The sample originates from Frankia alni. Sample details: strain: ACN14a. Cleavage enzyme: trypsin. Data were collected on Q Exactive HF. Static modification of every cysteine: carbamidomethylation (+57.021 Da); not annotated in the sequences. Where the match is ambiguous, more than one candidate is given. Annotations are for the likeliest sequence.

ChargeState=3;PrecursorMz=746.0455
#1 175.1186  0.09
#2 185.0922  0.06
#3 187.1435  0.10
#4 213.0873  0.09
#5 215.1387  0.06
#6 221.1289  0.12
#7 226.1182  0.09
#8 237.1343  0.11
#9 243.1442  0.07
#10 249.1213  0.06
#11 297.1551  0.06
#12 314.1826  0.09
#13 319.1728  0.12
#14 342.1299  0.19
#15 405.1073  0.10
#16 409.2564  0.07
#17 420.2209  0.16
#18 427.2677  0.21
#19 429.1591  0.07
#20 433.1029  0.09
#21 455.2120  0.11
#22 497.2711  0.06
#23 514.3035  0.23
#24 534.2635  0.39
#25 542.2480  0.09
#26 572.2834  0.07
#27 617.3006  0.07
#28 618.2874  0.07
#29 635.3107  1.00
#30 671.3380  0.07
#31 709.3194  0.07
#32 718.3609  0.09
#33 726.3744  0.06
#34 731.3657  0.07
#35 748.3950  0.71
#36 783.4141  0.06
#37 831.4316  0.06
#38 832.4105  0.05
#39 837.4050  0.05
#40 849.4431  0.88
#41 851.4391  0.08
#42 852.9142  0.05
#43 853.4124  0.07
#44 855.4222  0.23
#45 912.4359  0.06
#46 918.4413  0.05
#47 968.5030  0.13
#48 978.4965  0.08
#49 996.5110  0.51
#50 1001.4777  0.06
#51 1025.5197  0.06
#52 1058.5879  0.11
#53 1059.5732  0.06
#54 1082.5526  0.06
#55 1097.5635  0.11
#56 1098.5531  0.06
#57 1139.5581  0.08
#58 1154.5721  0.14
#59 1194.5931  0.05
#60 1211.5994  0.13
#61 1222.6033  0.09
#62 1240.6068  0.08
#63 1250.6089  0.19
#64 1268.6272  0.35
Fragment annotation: y1 +R (175.1186); y3 +GS (319.1728); y4 +T (420.2209); y5 +N (534.2635); y6 +T (635.3107); y7 +L (748.3950); y8 +T (849.4431); y9 +F (996.5110); y10 +T (1097.5635); y11 +G (1154.5721); y12 +G (1211.5994); y13 +G (1268.6272); b3 +ANK (314.1826); b4 +I (427.2677); b5 +S (514.3035); b7 +PD (726.3744); b8 +E (855.4222); b9 +L (968.5030); b10 +G (1025.5197); b11 +G (1082.5526); b12 +G (1139.5581); b13 +T (1240.6068); y6-18 (617.3006); y6-17 (618.2874); y7-17 (731.3657); y8-18 (831.4316); y8-17 (832.4105); y9-18 (978.4965); y12-17 (1194.5931); y13-18 (1250.6089); y17-18(2+) (852.9142); y17-17(2+) (853.4124); b3-17 (297.1551); b4-18 (409.2564); b5-17 (497.2711); b8-18 (837.4050); b13-18 (1222.6033); internal SP (185.0922); internal TL-28 (187.1435); internal PD (213.0873); internal TL (215.1387); internal TF-28 (221.1289); internal NK (243.1442); internal TF (249.1213); internal PDE (342.1299); internal SPDE (429.1591); internal PDEL (455.2120)
Leading candidate: ANKISPDELGGGTFTLTNTGSR
Certainty: high
PTMs: none | Molecular formula: C94H154N28O35 | Error: +0.7 ppm | Share of listed intensity explained: 86% | Cleavages seen: 17 of 21 | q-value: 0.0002 | Neutral mass: 2235.115 Da | Residues the ladder does not order: A1-K3, P6-D7, G20-S21